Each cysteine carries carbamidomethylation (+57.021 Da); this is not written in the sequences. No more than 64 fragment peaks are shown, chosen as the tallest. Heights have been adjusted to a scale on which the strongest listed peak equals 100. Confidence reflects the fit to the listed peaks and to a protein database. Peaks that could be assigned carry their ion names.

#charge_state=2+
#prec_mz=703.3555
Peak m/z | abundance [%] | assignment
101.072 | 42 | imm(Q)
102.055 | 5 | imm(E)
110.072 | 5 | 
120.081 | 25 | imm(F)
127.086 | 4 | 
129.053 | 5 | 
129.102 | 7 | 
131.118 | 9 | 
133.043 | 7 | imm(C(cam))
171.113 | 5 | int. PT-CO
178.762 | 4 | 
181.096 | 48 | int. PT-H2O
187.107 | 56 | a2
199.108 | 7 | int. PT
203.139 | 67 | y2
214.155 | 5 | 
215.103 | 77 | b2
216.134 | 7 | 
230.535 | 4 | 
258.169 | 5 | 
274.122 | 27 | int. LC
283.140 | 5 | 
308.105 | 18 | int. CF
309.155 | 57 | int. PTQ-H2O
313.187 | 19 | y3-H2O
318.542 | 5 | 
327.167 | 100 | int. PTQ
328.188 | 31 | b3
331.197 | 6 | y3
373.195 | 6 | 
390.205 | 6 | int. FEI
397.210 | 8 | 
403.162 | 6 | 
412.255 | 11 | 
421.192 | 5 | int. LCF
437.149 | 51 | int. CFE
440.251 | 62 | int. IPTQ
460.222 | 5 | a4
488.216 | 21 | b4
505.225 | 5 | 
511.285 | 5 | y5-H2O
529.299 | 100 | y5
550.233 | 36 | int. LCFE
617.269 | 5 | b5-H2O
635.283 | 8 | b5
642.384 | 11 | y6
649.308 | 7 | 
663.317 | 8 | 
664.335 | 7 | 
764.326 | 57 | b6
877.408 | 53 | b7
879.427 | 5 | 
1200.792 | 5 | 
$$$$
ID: DVLCFEIPTQIA (almost certain, 99%)
Modifications: only the fixed ones; Elemental formula: C63H100N14O20S; Calculated monoisotopic mass: 1404.6959 Da; Precursor error: +0.4 ppm; Backbone bonds with an ion: 8 of 11; Stretches of unproven order: D1-V2, P8-T9, I11-A12

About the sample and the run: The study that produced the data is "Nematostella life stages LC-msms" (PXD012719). Species sampled: Nematostella vectensis. Proteins were digested with trypsin. Source instrument: Q Exactive. These are deconvoluted peaks, so an ion of higher charge, the precursor included, can appear at its 1+ m/z.